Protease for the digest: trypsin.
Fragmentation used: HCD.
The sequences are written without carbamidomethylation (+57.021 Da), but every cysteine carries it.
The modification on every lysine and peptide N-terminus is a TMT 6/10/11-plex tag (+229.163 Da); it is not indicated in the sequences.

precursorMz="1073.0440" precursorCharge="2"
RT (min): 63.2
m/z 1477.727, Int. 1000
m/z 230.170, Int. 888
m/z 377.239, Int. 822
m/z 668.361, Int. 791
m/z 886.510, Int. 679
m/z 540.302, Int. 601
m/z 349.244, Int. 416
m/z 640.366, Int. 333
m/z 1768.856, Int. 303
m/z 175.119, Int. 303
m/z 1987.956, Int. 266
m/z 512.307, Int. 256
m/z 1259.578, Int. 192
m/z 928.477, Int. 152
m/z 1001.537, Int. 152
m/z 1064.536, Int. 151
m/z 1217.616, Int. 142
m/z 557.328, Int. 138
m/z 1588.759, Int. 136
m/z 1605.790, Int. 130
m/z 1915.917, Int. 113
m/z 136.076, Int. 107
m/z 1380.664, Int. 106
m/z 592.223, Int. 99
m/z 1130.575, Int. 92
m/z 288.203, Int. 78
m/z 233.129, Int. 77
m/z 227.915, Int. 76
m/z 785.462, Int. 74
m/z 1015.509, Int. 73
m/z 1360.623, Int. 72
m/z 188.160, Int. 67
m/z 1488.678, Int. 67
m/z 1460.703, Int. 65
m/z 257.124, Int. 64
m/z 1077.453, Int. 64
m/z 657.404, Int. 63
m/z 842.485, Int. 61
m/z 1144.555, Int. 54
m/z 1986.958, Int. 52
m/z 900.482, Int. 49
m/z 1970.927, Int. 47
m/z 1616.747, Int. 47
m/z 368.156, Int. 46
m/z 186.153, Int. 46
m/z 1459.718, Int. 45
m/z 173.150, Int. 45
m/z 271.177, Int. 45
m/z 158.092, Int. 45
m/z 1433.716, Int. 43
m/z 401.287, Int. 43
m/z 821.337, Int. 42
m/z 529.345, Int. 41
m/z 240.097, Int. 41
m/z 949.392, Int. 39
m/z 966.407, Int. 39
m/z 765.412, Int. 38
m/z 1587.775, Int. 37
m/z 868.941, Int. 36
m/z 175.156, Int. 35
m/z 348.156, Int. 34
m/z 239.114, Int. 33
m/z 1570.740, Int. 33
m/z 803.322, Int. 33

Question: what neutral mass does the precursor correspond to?
Mass (neutral) 2144.073 Da, computed as (m/z − 1.00728) × 2.

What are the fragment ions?
1477.73,y12
230.17,cleaved tag
377.24,b1
668.36,b3
886.51,y7
540.30,b2
349.24,a1
640.37,a3
1768.86,y14
175.12,y1
512.31,a2
1259.58,b8
928.48,b5
1001.54,y8
1064.54,p-17^2
1217.62,y10
1588.76,y13-17
1605.79,y13
136.08,immonium Y
1380.66,y11
592.22,PYSED internal
1130.58,y9
288.20,y2
785.46,y6
1015.51,b6
1360.62,b9
1488.68,b10
1460.70,y12-17
257.12,QQ internal
657.40,y5
1144.56,b7
900.48,a5
1616.75,b11
1459.72,y12-18
271.18,y2-17
158.09,y1-17
401.29,y3
529.35,y4
765.41,b4
1587.78,y13-18
348.16,PYS internal

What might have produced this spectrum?
FYQPYSEDTQQQIIR [almost certain]

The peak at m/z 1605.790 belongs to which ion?
The peak at m/z 1605.790 is y13: the last 13 residues (QPYSEDTQQQIIR), charge 1+.

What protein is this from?
AP-3 complex subunit sigma-1 (AP3S1, Q92572), residues 19 to 33.

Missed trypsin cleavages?
Missed sites: 0.

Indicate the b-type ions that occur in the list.
b1, b2, b3, b4, b5, b6, b7, b8, b9, b10 and b11.